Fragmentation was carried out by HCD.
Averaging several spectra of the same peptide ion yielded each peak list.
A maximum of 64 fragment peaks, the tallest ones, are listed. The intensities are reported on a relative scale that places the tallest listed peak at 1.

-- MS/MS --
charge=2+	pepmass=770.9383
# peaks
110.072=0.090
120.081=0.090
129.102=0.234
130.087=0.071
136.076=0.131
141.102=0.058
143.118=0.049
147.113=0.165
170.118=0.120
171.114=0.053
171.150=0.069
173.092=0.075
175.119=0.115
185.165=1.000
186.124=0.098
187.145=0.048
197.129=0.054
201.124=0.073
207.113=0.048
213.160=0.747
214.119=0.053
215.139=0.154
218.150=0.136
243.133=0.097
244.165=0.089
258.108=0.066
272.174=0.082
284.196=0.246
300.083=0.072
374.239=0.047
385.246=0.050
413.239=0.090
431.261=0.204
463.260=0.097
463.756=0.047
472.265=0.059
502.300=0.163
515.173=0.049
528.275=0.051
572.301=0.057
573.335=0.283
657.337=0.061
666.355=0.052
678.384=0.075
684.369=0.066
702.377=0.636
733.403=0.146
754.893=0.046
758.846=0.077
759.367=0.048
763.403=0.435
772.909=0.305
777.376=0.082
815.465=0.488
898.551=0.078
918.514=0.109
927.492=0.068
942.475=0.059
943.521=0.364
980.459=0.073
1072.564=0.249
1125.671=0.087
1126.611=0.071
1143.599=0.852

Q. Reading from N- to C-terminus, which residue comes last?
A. Lysine (K)

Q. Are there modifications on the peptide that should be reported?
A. The answer is no.

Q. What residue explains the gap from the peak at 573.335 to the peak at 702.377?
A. Taking the difference yields 129.042, in agreement with glutamate (E), residue mass 129.043.

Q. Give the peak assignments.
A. 147.11 is y1 +K, 218.15 is y2 +A, 374.24 is y4 +GV, 431.26 is y5 +G, 502.30 is y6 +A, 573.34 is y7 +A, 702.38 is y8 +E, 815.47 is y9 +I, 943.52 is y10 +Q, 472.27 is y10^2, 1072.56 is y11 +E, 1143.60 is y12 +A, 572.30 is y12^2, 678.38 is y14^2 +LV, 186.12 is b2 +GK, 129.10 is y1-H2O, 130.09 is y1-NH3, 201.12 is y2-NH3, 684.37 is y8-H2O, 463.26 is y10-H2O^2, 528.28 is y11-NH3^2, 143.12 is internal VA-CO, 171.11 is internal VA, 185.17 is internal LV-CO, 213.16 is internal LV, 214.12 is internal GGV, 215.14 is internal IE-CO, 243.13 is internal IE, 258.11 is internal EQ, 284.20 is internal LVA, 413.24 is internal LVAE, 463.76 is y10-H2O^2 13C

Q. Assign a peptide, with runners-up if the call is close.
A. GKLVAEQIEAAGGVAK - very strong, 99%

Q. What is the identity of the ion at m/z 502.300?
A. The signal at m/z 502.300 corresponds to y6, namely the last 6 residues (AGGVAK), charge 1+.

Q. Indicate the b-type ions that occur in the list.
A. b2.

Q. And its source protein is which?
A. Dihydroxy-acid dehydratase (ilvD, P05791), residues 57 to 72.